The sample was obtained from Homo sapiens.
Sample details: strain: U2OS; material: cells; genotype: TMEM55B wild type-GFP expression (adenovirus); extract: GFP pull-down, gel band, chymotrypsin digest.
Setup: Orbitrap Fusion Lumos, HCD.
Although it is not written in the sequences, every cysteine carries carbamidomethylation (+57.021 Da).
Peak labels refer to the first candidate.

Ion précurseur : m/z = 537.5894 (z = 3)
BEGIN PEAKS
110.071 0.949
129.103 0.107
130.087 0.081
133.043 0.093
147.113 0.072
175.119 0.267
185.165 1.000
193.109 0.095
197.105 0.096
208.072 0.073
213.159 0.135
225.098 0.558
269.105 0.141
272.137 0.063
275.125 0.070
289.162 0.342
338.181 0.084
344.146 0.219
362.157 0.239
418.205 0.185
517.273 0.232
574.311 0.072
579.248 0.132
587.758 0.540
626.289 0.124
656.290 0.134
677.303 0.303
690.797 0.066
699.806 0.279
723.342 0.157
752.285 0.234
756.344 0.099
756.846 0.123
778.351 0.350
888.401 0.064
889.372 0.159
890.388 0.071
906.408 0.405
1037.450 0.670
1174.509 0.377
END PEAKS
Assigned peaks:
- y1, 175.12
- y2, 289.16
- y3, 418.21
- y4, 517.27
- y5, 677.30
- y6, 778.35
- y7, 906.41
- y8, 1037.45
- y9, 1174.51
- y9²⁺, 587.76
- y10²⁺, 656.29
- y11²⁺, 699.81
- y12²⁺, 756.34
- b2, 213.16
- b5, 574.31
- y2-NH3, 272.14
- y7-H2O, 888.40
- y9-NH3²⁺, 579.25
- y11-H2O²⁺, 690.80
- a2, 185.17
- int(SH-CO), 197.11
- int(SH), 225.10
- int(HM), 269.11
- int(HH), 275.13
- int(ISH), 338.18
- int(SHH-H2O), 344.15
- int(SHH), 362.16
- imm(H), 110.07
- imm(C(cam)), 133.04
- y12²⁺ 13C, 756.85
Peptide candidates:
#1 VISHHMQTCVENR (confidence 0.99)
Modifications: only the fixed ones; Error: +0.6 ppm; Cleavages seen: 12 of 12; From protein: tRNA (32-2'-O)-methyltransferase regulator THADA (THADA, Q6YHU6); Residues: 1660-1672; Taxon: Homo sapiens